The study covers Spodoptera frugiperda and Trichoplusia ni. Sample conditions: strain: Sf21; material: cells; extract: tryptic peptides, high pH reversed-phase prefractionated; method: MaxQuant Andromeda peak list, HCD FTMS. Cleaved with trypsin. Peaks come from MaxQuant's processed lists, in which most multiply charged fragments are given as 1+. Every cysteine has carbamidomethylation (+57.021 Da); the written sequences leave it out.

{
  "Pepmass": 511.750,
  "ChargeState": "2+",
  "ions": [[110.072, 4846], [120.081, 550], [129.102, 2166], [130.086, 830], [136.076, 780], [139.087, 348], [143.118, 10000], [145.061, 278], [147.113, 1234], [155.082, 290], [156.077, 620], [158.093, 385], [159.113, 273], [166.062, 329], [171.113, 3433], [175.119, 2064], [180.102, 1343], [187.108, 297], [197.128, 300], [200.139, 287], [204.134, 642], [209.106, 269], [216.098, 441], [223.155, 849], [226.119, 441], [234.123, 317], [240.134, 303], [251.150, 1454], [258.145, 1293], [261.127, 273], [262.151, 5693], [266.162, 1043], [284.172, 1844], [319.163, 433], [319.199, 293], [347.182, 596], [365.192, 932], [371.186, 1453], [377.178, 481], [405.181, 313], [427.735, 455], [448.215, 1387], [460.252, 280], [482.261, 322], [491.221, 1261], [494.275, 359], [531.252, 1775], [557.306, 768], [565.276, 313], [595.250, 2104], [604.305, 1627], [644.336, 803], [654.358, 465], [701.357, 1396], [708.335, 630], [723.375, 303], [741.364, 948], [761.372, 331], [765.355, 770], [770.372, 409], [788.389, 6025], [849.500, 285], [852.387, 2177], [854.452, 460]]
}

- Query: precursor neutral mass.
  M = (m/z − 1.00728) × 2 = 1021.485 Da.

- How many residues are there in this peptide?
  10 amino acid residues.

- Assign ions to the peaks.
  175.119  y1 +R
262.151  y2 +S
377.178  y3 +D
448.215  y4 +A
595.250  y5 +M(ox)
708.335  y6 +L
765.355  y7 +G
852.387  y8 +S
171.113  b2 +AV
258.145  b3 +S
158.093  y1-NH3
531.252  y5-CH4SO
644.336  y6-CH4SO
701.357  y7-CH4SO
788.389  y8-CH4SO
240.134  b3-H2O
143.118  a2
145.061  int. SG
159.113  int. VS-CO
187.108  int. VS
261.127  int. LM(ox)
405.181  int. SGLM(ox)

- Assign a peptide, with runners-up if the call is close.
  - AVSGLM(ox)ADSR	99%